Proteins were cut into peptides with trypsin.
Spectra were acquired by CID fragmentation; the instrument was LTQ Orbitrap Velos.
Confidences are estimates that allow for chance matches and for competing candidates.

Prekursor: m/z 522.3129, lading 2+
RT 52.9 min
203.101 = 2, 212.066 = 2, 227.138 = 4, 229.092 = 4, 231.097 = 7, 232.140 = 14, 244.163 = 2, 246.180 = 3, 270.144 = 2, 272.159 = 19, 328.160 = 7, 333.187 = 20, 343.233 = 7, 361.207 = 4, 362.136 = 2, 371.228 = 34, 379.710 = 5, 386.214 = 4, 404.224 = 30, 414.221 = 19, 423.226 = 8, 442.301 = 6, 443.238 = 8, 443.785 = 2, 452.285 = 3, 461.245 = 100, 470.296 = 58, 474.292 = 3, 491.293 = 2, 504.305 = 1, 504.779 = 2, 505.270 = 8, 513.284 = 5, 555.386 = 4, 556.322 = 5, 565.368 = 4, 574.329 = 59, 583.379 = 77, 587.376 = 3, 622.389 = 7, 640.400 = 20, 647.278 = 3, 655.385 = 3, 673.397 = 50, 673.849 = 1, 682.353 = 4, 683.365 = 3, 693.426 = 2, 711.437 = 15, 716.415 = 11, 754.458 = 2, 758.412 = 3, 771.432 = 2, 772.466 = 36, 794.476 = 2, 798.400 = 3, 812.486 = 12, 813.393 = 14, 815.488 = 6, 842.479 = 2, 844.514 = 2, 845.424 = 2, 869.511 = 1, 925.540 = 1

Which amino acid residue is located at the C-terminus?
R, that is, arginine.

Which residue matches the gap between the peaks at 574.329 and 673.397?
Peak-to-peak difference 99.068; matches valine (V), residue mass 99.068.

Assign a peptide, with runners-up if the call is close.
TGIVVIGATGR - firm

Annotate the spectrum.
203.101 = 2 ?, 212.066 = 2 ?, 227.138 = 4 ?, 229.092 = 4 ?, 231.097 = 7 ?, 232.140 = 14 y2, 244.163 = 2 a3, 246.180 = 3 ?, 270.144 = 2 ?, 272.159 = 19 b3, 328.160 = 7 ?, 333.187 = 20 y3, 343.233 = 7 a4, 361.207 = 4 ?, 362.136 = 2 ?, 371.228 = 34 b4, 379.710 = 5 ?, 386.214 = 4 y4-H2O, 404.224 = 30 y4, 414.221 = 19 ?, 423.226 = 8 ?, 442.301 = 6 a5, 443.238 = 8 y5-H2O, 443.785 = 2 ?, 452.285 = 3 b5-H2O, 461.245 = 100 y5, 470.296 = 58 b5, 474.292 = 3 ?, 491.293 = 2 ?, 504.305 = 1 ?, 504.779 = 2 ?, 505.270 = 8 ?, 513.284 = 5 ?, 555.386 = 4 a6, 556.322 = 5 y6-H2O, 565.368 = 4 b6-H2O, 574.329 = 59 y6, 583.379 = 77 b6, 587.376 = 3 ?, 622.389 = 7 b7-H2O, 640.400 = 20 b7, 647.278 = 3 ?, 655.385 = 3 y7-H2O, 673.397 = 50 y7, 673.849 = 1 ?, 682.353 = 4 ?, 683.365 = 3 ?, 693.426 = 2 b8-H2O, 711.437 = 15 b8, 716.415 = 11 ?, 754.458 = 2 y8-H2O, 758.412 = 3 ?, 771.432 = 2 ?, 772.466 = 36 y8, 794.476 = 2 b9-H2O, 798.400 = 3 ?, 812.486 = 12 b9, 813.393 = 14 ?, 815.488 = 6 ?, 842.479 = 2 ?, 844.514 = 2 ?, 845.424 = 2 ?, 869.511 = 1 b10, 925.540 = 1 y10-NH3

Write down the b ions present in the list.
b3, b4, b5, b6, b7, b8, b9 and b10.